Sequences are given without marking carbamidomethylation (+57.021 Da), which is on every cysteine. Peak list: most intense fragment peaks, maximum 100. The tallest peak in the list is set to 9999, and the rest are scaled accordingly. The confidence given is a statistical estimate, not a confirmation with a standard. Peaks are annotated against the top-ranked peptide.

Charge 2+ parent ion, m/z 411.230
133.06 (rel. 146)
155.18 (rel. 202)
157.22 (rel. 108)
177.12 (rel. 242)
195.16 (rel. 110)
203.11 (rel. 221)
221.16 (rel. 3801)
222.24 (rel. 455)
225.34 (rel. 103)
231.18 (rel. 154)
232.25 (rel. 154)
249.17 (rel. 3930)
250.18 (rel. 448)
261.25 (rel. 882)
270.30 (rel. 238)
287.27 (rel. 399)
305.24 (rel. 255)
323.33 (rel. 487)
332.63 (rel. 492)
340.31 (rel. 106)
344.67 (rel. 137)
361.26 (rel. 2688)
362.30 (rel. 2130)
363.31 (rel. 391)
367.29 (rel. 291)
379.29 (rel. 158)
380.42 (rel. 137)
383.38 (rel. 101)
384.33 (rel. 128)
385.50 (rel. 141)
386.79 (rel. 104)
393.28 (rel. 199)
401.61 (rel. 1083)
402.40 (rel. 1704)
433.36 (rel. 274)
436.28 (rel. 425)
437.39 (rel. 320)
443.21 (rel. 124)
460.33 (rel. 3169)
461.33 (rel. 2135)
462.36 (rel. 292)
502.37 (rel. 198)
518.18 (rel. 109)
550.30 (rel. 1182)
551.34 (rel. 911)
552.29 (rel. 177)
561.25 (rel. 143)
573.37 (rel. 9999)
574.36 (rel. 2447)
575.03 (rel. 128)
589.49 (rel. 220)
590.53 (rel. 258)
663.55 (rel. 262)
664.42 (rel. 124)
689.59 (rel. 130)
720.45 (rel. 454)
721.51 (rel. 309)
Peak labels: 361.26: y3, 460.33: y4, 573.37: y5, 720.45: y6, 249.17: b2, 362.30: b3, 461.33: b4, 221.16: a2, 433.36: a4, 402.40: prec-H2O++, 363.31: b3 iso1, 462.36: b4 iso1, 574.36: y5 iso1
Peptide call: TFLVGER - 80%
Measured neutral mass: 820.445 Da

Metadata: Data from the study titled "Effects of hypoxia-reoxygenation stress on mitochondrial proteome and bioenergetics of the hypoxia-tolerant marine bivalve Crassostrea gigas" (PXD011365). The sample under study is from Magallana gigas. Sample details: material: gill mitochondria; extract: phosphoprotein-enriched mitochondrial proteins. Digestion enzyme: trypsin. Fragment tolerance: 0.5 m/z.